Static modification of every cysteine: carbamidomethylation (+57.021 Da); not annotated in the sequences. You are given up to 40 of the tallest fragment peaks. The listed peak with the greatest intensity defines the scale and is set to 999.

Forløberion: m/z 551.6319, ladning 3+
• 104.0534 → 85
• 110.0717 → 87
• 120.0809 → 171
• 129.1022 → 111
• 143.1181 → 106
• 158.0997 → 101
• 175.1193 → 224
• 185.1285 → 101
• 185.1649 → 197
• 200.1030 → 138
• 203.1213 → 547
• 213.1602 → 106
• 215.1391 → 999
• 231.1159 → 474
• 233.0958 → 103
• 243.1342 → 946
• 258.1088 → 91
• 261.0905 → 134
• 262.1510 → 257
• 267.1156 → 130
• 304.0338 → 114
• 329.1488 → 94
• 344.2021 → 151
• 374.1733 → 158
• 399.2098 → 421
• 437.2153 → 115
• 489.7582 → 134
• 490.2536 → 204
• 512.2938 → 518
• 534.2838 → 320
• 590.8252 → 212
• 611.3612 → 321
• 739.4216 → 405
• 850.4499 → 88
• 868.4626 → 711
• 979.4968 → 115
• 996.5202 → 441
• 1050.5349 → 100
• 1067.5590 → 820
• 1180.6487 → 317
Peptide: LEMVIAQEQVLHSR
Confidence: 0.99
Matched intensity: 91%; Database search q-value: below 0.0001; Taxon: Helicobacter cinaedi; Stretches of unproven order: L1-E2
Fragment annotation: {"104.05": "imm M", "110.07": "imm H", "175.12": "y1", "185.13": "IA internal", "185.16": "VI-CO internal", "200.10": "AQ internal", "203.12": "MV-CO internal", "213.16": "VI internal", "215.14": "a2", "231.12": "MV internal", "233.10": "EM-CO internal", "243.13": "b2", "258.11": "QE internal", "261.09": "EM internal", "262.15": "y2", "344.20": "MVI internal", "374.17": "b3", "399.21": "y3", "489.76": "y8-H2O^2", "490.25": "y8-NH3^2", "512.29": "y4", "534.28": "y9^2", "590.83": "y10^2", "611.36": "y5", "739.42": "y6", "850.45": "y7-H2O", "868.46": "y7", "979.50": "y8-NH3", "996.52": "y8", "1050.53": "y9-NH3", "1067.56": "y9", "1180.65": "y10"}

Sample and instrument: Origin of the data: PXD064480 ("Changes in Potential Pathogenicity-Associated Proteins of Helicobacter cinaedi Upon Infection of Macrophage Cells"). The sample was sourced from Helicobacter cinaedi CCUG 18818 = ATCC BAA-847. Conditions of this sample: strain: ATCC BAA-847. Proteolysis: trypsin. Mass spectrometer used: Q Exactive HF.